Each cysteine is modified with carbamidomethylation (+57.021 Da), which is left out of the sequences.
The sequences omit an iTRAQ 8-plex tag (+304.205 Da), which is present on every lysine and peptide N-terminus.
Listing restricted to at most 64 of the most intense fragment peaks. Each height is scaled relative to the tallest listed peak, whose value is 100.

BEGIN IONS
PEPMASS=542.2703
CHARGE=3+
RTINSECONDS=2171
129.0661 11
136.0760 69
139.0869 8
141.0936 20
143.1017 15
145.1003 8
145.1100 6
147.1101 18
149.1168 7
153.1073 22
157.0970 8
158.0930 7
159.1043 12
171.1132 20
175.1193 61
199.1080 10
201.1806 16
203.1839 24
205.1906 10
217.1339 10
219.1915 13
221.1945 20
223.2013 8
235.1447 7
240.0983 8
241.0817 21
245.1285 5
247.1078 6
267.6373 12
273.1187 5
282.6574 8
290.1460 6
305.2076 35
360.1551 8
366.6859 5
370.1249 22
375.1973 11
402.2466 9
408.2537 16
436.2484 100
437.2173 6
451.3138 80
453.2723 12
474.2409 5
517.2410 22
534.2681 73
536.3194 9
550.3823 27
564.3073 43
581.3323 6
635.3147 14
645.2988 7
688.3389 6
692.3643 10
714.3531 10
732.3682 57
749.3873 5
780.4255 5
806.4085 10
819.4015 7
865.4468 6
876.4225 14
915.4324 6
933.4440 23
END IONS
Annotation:
- y1 +R, 175.1193
- y2 +D, 290.1460
- y3 +F, 437.2173
- y4 +P, 534.2681
- y4++, 267.6373
- y5 +T, 635.3147
- y6 +P, 732.3682
- y6++, 366.6859
- y7 +S, 819.4015
- y8 +G, 876.4225
- y9 +G, 933.4440
- b1 +M, 436.2484
- b2 +Q, 564.3073
- b3 +Q, 692.3643
- b4 +G, 749.3873
- b5 +G, 806.4085
- y1-NH3, 158.0930
- y2-NH3, 273.1187
- y4-NH3, 517.2410
- y6-H2O, 714.3531
- y9-H2O, 915.4324
- a1, 408.2537
- a2, 536.3194
- int. PT-CO, 171.1132
- int. PT, 199.1080
- int. PF-CO, 217.1339
- int. PF, 245.1285
- int. PFD, 360.1551
Call: MQQGGSPTPFDR (almost certain)
Modified residues: only the fixed ones
Formula: C62[13C]7H109N20[15N]O22S
Explained intensity: 50%
Observed mass: 1623.789 Da
Peptide ends: one end was not made by the enzyme
Stretches of unproven order: none

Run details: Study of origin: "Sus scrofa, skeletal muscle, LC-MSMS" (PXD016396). The sample under study is from Sus scrofa domesticus. Sample conditions: run type: fraction series; strain: Duroc x Landrace x Large White crossbred; material: longissimus dorsi skeletal muscle; multiplexed diets: control (1.31% lysine), lysine deficiency (0.83% lysine), lysine rescue, pooled reference; fraction: 14. Enzyme: trypsin. Setup: Orbitrap Fusion, HCD.